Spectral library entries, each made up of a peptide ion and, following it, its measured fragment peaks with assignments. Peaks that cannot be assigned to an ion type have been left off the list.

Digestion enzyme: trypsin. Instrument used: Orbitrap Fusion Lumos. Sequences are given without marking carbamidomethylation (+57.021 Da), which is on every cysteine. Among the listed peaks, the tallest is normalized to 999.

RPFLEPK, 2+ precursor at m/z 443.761
    [101.107,20] imm(K)
    [102.055,41] imm(E)
    [112.087,12] imm(R-NH3)
    [129.102,175] y1-H2O
    [130.086,46] y1-NH3
    [147.113,157] y1
    [217.134,12] PF-CO internal
    [226.155,151] y2-H2O
    [227.138,22] y2-NH3
    [237.134,16] b2-NH3
    [244.165,638] y2
    [245.128,20] PF internal
    [254.161,41] b2
    [355.196,58] y3-H2O
    [358.211,21] PFL internal
    [383.219,12] b3-H2O
    [401.229,104] b3
    [486.319,124] a4
    [487.253,25] PFLE internal
    [497.289,18] b4-NH3
    [514.313,213] b4
    [584.307,45] PFLEP internal
    [615.360,535] a5
    [625.344,59] b5-H2O
    [626.330,93] b5-NH3
    [643.355,999] b5
    [730.412,31] y6
    [740.407,49] b6
    [886.514,361] p
Probability correct: 99%

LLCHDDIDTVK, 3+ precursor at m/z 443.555
    [110.071,588] imm(H)
    [129.102,638] y1-H2O
    [130.086,351] y1-NH3
    [147.113,533] y1
    [199.180,545] a2
    [227.175,97] b2
    [246.180,150] y2
    [347.228,214] y3
    [413.122,77] CHD internal
    [462.250,129] y4
    [528.149,193] CHDD internal
    [542.743,74] y9-H2O++
    [575.343,129] y5
    [690.370,142] y6
    [754.316,159] b6
    [805.393,433] y7
    [942.450,999] y8
    [1085.460,240] y9-NH3
    [1102.481,566] y9
    [1215.572,169] y10
Probability correct: 99%

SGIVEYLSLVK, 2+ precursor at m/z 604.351
    [117.066,28] a2
    [129.102,46] y1-H2O
    [130.086,66] y1-NH3
    [136.075,34] imm(Y)
    [145.061,77] b2
    [147.113,148] y1
    [185.165,132] IV-CO internal
    [201.123,134] LS internal
    [213.159,62] IV internal
    [229.118,142] VE internal
    [230.149,60] a3
    [246.181,147] y2
    [258.144,676] b3
    [265.119,23] EY-CO internal
    [277.154,48] YL internal
    [293.113,69] EY internal
    [300.192,33] SLV internal
    [329.217,45] a4
    [346.176,50] YLS-H2O internal
    [357.212,87] b4
    [359.265,116] y3
    [364.186,72] YLS internal
    [388.185,28] EYL-H2O internal
    [392.180,106] VEY internal
    [406.197,52] EYL internal
    [446.296,324] y4
    [477.272,57] YLSL internal
    [486.254,33] b5
    [493.229,66] EYLS internal
    [505.268,54] IVEY internal
    [559.381,224] y5
    [722.443,573] y6
    [833.476,143] y7-H2O
    [851.486,962] y7
    [932.541,32] y8-H2O
    [950.554,999] y8
    [1063.640,33] y9
    [1120.662,23] y10
Probability correct: 99%

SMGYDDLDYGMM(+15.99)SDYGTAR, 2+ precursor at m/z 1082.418
    [136.075,307] imm(Y)
    [175.119,197] y1
    [191.085,363] a2
    [193.097,256] GY-CO internal
    [201.122,36] DL-CO internal
    [219.079,287] b2
    [221.092,122] GY internal
    [229.119,42] DL internal
    [231.061,52] DD internal
    [246.156,82] y2
    [251.101,45] YD-CO internal
    [258.090,37] b3-H2O
    [276.101,393] b3
    [279.097,62] YD internal
    [330.177,52] y3-NH3
    [336.118,204] GYD internal
    [344.142,65] DDL internal
    [347.203,55] y3
    [394.125,164] YDD internal
    [404.224,235] y4
    [411.169,121] a4
    [439.165,40] b4
    [451.145,184] GYDD internal
    [459.173,84] DDLD internal
    [467.157,77] MGYD internal
    [550.264,44] y5-NH3
    [554.192,80] b5
    [567.287,933] y5
    [651.201,77] b6-H2O
    [669.219,33] b6
    [682.316,116] y6
    [769.346,279] y7
    [852.385,248] y8-CH4SO
    [916.374,146] y8
    [983.420,173] y9-CH4SO
    [1040.444,999] y10-CH4SO
    [1047.423,49] y9
    [1104.442,422] y10
    [1203.506,832] y11-CH4SO
    [1267.500,323] y11
    [1318.533,699] y12-CH4SO
    [1382.530,238] y12
    [1431.617,165] y13-CH4SO
    [1495.614,66] y13
    [1546.639,137] y14-CH4SO
    [1661.667,50] y15-CH4SO
    [1662.683,81] y15-CH4SO iso1
Probability correct: 98%

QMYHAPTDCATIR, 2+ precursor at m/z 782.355
    [110.071,143] imm(H)
    [136.076,50] imm(Y)
    [175.119,61] y1
    [181.108,31] HA-CO internal
    [209.103,96] HA internal
    [232.111,45] a2
    [242.095,70] b2-H2O
    [260.106,61] b2
    [273.134,53] YH-CO internal
    [288.203,11] y2
    [301.129,87] YH internal
    [372.167,59] YHA internal
    [389.250,10] y3
    [405.159,48] b3-H2O
    [423.169,61] b3
    [432.168,17] MYH internal
    [460.288,12] y4
    [532.232,19] a4
    [542.216,52] b4-H2O
    [543.202,203] b4-NH3
    [560.227,40] b4
    [603.272,47] a5
    [613.254,31] b5-H2O
    [614.238,78] b5-NH3
    [620.318,212] y5
    [631.265,45] b5
    [735.345,24] y6
    [836.391,32] y7
    [915.433,25] y8-H2O
    [916.423,37] y8-NH3
    [927.365,14] b8-NH3
    [933.444,999] y8
    [986.468,12] y9-H2O
    [987.449,17] y9-NH3
    [1004.481,491] y9
    [1141.539,251] y10
    [1304.603,99] y11
Probability correct: 99%